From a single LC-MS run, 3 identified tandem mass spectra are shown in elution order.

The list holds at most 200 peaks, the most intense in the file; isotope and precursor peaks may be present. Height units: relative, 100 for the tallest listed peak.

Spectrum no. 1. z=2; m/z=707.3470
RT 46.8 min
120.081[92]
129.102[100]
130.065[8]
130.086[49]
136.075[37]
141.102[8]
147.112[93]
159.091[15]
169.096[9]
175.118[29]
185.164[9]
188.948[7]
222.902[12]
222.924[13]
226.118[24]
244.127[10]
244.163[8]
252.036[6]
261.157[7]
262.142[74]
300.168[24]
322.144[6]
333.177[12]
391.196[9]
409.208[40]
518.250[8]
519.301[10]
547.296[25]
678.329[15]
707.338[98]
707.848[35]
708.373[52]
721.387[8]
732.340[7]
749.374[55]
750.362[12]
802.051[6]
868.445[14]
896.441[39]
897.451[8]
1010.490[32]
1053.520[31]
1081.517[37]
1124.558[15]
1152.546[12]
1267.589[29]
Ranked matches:
1. RYNIMAFNAADK | 99%
Modifications: none
What each peak is: 147.11: y1, 262.14: y2, 333.18: y3, 518.25: y5, 547.30: b4, 678.33: b5, 749.37: b6, 896.44: b7, 1010.49: b8, 1081.52: b9, 1152.55: b10, 1267.59: b11, 129.10: y1-H2O, 130.09: y1-NH3, 244.13: y2-H2O, 732.34: b6-NH3, 519.30: a4, 868.45: a7, 1053.52: a9, 1124.56: a10, 391.20: internal YNI, 120.08: imm(F), 136.08: imm(Y), 897.45: b7 iso1

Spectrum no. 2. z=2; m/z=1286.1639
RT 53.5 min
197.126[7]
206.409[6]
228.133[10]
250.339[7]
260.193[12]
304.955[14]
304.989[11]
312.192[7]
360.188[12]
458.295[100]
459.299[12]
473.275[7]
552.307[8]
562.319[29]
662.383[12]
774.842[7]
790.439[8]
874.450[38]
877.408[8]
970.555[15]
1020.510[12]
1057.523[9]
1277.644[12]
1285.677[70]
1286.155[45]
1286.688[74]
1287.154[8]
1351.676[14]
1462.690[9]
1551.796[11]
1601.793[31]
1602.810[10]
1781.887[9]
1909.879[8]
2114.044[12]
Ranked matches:
1. VGAVNADKHQSLGGQYGVQGFPTIK | 90%
Modifications: none
What each peak is: 260.19: y2, 458.30: y4, 662.38: y6, 790.44: y7, 1351.68: y13, 1551.80: y15, 228.13: b3, 1020.51: b10, 1277.64: b13, 1781.89: b18, 2114.04: b21, 1057.52: b21^2+, 874.45: b9-H2O, 1286.16: prec^2+, 312.19: internal PTI, 459.30: y4 iso1

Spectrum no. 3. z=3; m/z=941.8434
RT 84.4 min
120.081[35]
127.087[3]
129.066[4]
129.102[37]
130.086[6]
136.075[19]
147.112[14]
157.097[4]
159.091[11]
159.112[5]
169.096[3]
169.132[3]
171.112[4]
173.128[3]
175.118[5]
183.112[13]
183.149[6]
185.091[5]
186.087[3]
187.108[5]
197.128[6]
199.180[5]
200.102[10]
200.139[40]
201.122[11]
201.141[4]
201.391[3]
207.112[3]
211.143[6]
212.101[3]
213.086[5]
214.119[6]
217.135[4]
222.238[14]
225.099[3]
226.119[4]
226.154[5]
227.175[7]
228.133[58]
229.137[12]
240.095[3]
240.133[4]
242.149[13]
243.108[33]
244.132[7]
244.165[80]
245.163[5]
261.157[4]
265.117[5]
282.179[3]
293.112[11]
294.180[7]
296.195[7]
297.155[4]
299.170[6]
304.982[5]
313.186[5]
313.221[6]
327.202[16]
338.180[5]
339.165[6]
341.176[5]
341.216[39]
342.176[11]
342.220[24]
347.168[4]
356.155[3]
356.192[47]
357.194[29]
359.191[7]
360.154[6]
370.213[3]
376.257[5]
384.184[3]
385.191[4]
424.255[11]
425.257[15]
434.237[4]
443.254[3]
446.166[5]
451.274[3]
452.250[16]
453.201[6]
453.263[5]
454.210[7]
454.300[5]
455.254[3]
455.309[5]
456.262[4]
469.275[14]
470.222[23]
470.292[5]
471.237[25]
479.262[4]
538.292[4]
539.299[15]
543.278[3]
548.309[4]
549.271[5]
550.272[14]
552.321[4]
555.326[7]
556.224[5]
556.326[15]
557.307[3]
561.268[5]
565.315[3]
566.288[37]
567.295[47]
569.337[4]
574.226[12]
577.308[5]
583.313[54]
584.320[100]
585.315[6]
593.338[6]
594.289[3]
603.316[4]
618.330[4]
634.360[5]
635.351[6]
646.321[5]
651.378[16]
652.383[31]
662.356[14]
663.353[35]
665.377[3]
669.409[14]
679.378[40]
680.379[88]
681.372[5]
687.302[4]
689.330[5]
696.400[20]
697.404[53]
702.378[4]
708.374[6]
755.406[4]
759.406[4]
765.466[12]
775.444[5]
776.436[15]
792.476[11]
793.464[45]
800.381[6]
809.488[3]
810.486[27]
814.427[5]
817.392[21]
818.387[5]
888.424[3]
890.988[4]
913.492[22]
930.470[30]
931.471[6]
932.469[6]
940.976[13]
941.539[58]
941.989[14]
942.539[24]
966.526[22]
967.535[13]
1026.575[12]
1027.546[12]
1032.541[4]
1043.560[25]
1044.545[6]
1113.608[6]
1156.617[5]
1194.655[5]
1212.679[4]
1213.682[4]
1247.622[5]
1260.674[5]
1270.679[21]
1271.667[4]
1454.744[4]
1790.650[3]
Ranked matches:
1. LKGVEEGTVLSVGGQVNLLIQQAMDPK | 99%
Modifications: none
What each peak is: 147.11: y1, 244.17: y2, 359.19: y3, 561.27: y5, 689.33: y6, 817.39: y7, 930.47: y8, 1043.56: y9, 1270.68: y11, 814.43: b8, 913.49: b9, 1026.58: b10, 1113.61: b11, 557.31: b11^2+, 1212.68: b12, 635.35: b13^2+, 890.99: b18^2+, 129.10: y1-H2O, 130.09: y1-NH3, 226.15: y2-H2O, 341.18: y3-H2O, 282.18: b3-NH3, 548.31: b11-H2O^2+, 1194.66: b12-H2O, 931.47: y8 iso1, 932.47: y8 iso2, 1213.68: b12 iso1

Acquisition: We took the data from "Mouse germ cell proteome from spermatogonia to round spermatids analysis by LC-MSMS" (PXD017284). organism=Mus musculus. The sample: material: male germ cells; fraction: fraction 5. Digest: trypsin. Note that the data were acquired on Q Exactive HF with HCD fragmentation.